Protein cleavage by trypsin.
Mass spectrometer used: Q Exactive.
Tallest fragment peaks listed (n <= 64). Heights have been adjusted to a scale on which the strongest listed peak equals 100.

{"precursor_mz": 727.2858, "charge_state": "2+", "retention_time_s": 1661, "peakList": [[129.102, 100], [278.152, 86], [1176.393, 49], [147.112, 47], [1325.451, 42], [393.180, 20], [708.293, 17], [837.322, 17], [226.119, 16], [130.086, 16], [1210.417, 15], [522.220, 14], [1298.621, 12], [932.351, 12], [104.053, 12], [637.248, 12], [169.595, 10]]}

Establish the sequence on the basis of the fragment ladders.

The neutral mass is 1452.557 Da for the 2+ precursor at m/z 727.2858.

For the y series, read from the C-terminus and start from water plus a proton (19.018):
y1 147.112: +128.094 = K
y2 278.152: +131.040 = M
y3 393.180: +115.028 = D
y4 522.220: +129.040 = E
y5 637.248: +115.028 = D
y6 708.293: +71.045 = A
y7 837.322: +129.029 = E
y ion 1325.451: +488.129 = a stretch of undetermined residues
From the last y ion to the whole peptide (MH+): 128.11 = K

Together the steps give K<gap 488.129>EADEDMK, with each open stretch written as its mass.

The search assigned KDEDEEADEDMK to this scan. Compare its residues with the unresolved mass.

- DEDE: calculated 488.139, observed 488.129
Peptide mass: 1452.556 Da (calculated).

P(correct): 0.99
Peak identities:
147.11 y1
278.15 y2
393.18 y3
522.22 y4
637.25 y5
708.29 y6
837.32 y7
1325.45 y11
932.35 b8
129.10 y1-H2O
130.09 y1-NH3
226.12 b2-H2O
104.05 immonium M